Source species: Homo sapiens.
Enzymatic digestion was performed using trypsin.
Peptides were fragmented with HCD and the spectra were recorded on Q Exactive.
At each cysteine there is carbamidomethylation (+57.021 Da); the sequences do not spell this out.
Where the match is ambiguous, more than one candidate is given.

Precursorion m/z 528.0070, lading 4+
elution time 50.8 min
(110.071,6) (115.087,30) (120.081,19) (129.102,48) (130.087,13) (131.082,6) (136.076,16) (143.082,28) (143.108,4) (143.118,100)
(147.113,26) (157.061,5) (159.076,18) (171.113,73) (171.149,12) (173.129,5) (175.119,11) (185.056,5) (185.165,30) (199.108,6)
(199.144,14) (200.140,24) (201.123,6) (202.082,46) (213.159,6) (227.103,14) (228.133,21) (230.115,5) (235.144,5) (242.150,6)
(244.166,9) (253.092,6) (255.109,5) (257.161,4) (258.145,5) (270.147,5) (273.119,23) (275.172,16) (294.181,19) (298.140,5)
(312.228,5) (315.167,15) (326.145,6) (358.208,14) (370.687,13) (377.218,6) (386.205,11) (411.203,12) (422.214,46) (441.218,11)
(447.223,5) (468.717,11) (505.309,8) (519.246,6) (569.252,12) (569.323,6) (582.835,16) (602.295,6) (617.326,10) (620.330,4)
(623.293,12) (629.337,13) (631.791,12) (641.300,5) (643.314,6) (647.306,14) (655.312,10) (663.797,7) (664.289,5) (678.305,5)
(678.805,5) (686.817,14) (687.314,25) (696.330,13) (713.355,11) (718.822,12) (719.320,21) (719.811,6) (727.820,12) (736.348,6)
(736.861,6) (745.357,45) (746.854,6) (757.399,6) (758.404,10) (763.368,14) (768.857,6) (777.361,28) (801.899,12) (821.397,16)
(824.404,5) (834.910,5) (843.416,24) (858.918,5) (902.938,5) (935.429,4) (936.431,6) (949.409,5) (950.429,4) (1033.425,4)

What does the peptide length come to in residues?
The peptide has 18 residues.

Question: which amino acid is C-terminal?
K, lysine.

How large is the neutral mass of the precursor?
2107.999 Da; that is (m/z − 1.00728) times 4.

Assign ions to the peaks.
y1 147.11, y2 294.18, y3 441.22, y4 569.32, y6 821.40, y6^2+ 411.20, y7 936.43, y7^2+ 468.72, y10^2+ 663.80, y11^2+ 727.82, y12^2+ 777.36, y15^3+ 623.29, b2 171.11, b3 242.15, b13^2+ 713.36, b15^2+ 834.91, y1-18 129.10, y1-17 130.09, y3-64 377.22, y6-64 757.40, y11-18^2+ 718.82, y11-17^2+ 719.32, y12-64^2+ 745.36, y12-17^2+ 768.86, a2 143.12, int AAS 230.12, int ASN-18 255.11, int ASN 273.12, int SNI 315.17, int ASNI 386.21, immonium H 110.07, immonium F 120.08

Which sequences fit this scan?
VAASNIVQM[Oxidation]KDDHDKM[Oxidation]FK (confidence 99%)

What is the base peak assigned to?
The ion at m/z 143.118 is a2, corresponding to the first 2 residues (VA), charge 1+, minus CO.

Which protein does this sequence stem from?
Proteasome subunit beta type-2 (PSMB2, P49721), residues 20 to 37.